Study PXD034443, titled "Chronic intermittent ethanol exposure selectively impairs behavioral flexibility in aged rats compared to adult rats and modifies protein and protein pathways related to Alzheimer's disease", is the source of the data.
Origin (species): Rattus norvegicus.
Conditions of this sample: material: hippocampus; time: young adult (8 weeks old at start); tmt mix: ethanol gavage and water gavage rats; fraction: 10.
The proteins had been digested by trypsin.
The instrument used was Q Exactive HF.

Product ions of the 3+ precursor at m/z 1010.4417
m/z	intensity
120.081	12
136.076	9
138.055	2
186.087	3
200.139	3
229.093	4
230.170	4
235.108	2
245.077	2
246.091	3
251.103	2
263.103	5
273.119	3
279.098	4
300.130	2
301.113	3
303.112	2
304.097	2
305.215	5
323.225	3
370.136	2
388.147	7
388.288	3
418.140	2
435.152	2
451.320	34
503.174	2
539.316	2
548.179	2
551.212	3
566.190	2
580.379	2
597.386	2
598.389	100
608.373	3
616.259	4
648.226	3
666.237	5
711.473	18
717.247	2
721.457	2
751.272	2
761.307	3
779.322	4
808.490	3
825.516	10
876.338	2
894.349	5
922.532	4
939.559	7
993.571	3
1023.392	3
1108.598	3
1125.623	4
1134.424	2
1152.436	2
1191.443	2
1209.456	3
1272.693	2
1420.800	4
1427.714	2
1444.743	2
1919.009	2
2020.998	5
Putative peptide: YDSGQDLDEEGMNMGDFDANNIFK(tmtpro) (0.99)
Mods: a TMTpro tag on K24
Backbone bonds with an ion: 16 of 23
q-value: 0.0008
Source protein: DnaJ homolog subfamily C member 7 (Dnajc7, A0A0G2K435)
Position in protein: 532-555
Organism: Rattus norvegicus
Neutral mass: 3028.303 Da
Residues whose order the peaks leave open: Y1-D2, S3-Q5, M12-M14, G15-D16, D18-A19
Assignments:
120.081	12	imm(F)
136.076	9	imm(Y)
138.055	2	?
186.087	3	int GQ
200.139	3	?
229.093	4	int NN
230.170	4	?
235.108	2	int DF-CO
245.077	2	int DE
246.091	3	int MN
251.103	2	a2
263.103	5	int DF
273.119	3	int SGQ
279.098	4	b2
300.130	2	int ANN
301.113	3	int GQD
303.112	2	int GMN
304.097	2	int MGD
305.215	5	intact tag
323.225	3	?
370.136	2	?
388.147	7	int DSGQ
388.288	3	?
418.140	2	int NMGD
435.152	2	int GDFD
451.320	34	y1
503.174	2	?
539.316	2	?
548.179	2	?
551.212	3	b5
566.190	2	?
580.379	2	y2-H2O
597.386	2	?
598.389	100	y2
608.373	3	?
616.259	4	?
648.226	3	b6-H2O
666.237	5	b6
711.473	18	y3
717.247	2	?
721.457	2	?
751.272	2	?
761.307	3	b7-H2O
779.322	4	b7
808.490	3	y4-NH3
825.516	10	y4
876.338	2	b8-H2O
894.349	5	b8
922.532	4	y5-NH3
939.559	7	y5
993.571	3	y6-NH3
1023.392	3	b9
1108.598	3	y7-NH3
1125.623	4	y7
1134.424	2	b10-H2O
1152.436	2	b10
1191.443	2	b11-H2O
1209.456	3	b11
1272.693	2	y8
1420.800	4	?
1427.714	2	y10-NH3
1444.743	2	y10
1919.009	2	?
2020.998	5	?